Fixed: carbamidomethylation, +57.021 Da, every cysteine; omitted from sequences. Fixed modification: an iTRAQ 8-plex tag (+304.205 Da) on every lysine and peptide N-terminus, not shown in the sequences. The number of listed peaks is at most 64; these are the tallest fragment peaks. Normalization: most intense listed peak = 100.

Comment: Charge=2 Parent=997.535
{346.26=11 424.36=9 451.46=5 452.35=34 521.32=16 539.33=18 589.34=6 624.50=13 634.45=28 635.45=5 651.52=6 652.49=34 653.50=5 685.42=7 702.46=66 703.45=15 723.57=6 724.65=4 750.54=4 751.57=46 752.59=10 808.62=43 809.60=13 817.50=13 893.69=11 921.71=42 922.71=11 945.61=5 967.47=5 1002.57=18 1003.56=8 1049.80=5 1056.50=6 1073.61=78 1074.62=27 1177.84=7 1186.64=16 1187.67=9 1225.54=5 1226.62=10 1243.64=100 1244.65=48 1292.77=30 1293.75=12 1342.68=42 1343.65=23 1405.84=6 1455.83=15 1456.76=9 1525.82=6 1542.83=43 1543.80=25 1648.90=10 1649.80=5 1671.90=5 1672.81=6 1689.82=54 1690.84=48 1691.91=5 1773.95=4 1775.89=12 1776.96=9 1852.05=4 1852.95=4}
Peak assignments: 346.26 (y3) | 424.36 (a1) | 452.35 (b1) | 521.32 (b2-H2O) | 539.33 (b2) | 589.34 (y5) | 624.50 (a3) | 634.45 (b3-H2O) | 652.49 (b3) | 653.50 (b3 13C) | 685.42 (y6-NH3) | 702.46 (y6) | 703.45 (y6 13C) | 723.57 (a4) | 751.57 (b4) | 752.59 (b4 13C) | 808.62 (b5) | 809.60 (b5 13C) | 817.50 (y7) | 893.69 (a6) | 921.71 (b6) | 922.71 (b6 13C) | 945.61 (y8) | 1002.57 (y9) | 1003.56 (y9 13C) | 1049.80 (b8) | 1056.50 (y10-NH3) | 1073.61 (y10) | 1074.62 (y10 13C) | 1177.84 (b9) | 1186.64 (y11) | 1187.67 (y11 13C) | 1225.54 (y12-H2O) | 1226.62 (y12-NH3) | 1243.64 (y12) | 1244.65 (y12 13C) | 1292.77 (b10) | 1293.75 (b10 13C) | 1342.68 (y13) | 1343.65 (y13 13C) | 1405.84 (b11) | 1455.83 (y14) | 1456.76 (y14 13C) | 1525.82 (y15-NH3) | 1542.83 (y15) | 1543.80 (y15 13C) | 1648.90 (b13) | 1649.80 (b13 13C)
Proposed peptides:
#1 FSLVGIAGQDLNEGNR: 0.99
PTMs: only the fixed ones
Theoretical neutral mass: 1993.0536 Da
Matched intensity: 85%

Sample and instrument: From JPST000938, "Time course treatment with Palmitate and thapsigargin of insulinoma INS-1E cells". The sample under study is from Rattus rattus. Sample details: material: INS-1E insulinoma cells; strain: INS-1E. Proteins were digested with trypsin. Fragmentation by CID; spectra measured on LTQ Orbitrap Velos. Expect fragment mass errors of up to 0.5 m/z.